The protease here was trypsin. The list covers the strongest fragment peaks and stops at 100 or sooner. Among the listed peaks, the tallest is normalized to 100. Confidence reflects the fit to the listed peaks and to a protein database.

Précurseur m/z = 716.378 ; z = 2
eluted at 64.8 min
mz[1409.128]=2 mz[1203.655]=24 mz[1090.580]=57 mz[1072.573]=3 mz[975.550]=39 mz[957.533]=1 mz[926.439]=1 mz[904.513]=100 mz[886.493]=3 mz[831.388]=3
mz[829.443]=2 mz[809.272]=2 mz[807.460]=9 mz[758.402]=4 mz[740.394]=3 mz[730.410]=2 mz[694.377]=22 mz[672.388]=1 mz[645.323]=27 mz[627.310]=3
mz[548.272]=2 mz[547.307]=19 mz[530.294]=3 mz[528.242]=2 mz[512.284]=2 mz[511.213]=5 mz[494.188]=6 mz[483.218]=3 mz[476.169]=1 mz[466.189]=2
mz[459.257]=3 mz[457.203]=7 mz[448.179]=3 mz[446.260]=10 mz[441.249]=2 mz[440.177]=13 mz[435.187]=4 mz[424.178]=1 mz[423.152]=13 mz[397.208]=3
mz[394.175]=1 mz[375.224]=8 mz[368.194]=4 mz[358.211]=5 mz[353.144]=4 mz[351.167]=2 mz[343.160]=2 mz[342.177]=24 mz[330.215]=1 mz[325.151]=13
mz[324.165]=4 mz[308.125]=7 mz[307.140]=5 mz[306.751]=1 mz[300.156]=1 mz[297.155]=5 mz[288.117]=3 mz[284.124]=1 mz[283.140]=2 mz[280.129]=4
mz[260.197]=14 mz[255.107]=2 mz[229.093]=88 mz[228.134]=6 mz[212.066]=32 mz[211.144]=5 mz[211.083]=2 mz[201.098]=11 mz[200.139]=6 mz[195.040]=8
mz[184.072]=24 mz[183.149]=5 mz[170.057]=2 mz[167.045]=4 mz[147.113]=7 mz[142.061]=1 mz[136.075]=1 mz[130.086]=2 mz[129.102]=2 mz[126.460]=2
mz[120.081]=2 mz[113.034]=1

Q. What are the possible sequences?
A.
- NNLDAPLFTADLK [99%]

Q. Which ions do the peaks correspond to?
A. y1 at 147.113, y2 at 260.197, y3 at 375.224, y4 at 446.260, y5 at 547.307, y6 at 694.377, y7 at 807.460, y8 at 904.513, y9 at 975.550, y10 at 1090.580, y11 at 1203.655, b2 at 229.093, b3 at 342.177, b4 at 457.203, b5 at 528.242, y1-H2O at 129.102, y1-NH3 at 130.086, y8-H2O at 886.493, y9-H2O at 957.533, y10-H2O at 1072.573, b2-H2O at 211.083, b2-NH3 at 212.066, b3-H2O at 324.165, b3-NH3 at 325.151, b4-NH3 at 440.177, b5-NH3 at 511.213, a2 at 201.098, int(PL-CO) at 183.149, int(NL-CO) at 200.139, int(PL) at 211.144, int(NL) at 228.134, int(DAP) at 284.124, int(TAD) at 288.117, int(LDA) at 300.156, int(NLD) at 343.160, int(PLF) at 358.211, int(LDAP) at 397.208, int(FTAD) at 435.187, int(PLFT) at 459.257, int(PLFTA) at 530.294, int(PLFTAD) at 645.323, imm(F) at 120.081

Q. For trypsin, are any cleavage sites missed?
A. The peptide contains none.

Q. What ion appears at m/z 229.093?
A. The peak at m/z 229.093 is the ion b2, which here means the first 2 residues (NN), charge 1+.

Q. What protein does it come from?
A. Peptidase A1 domain-containing protein (SMACR_00270, A0A8S9A7C2), residues 232 to 244.

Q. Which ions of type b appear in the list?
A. b2, b3, b4 and b5.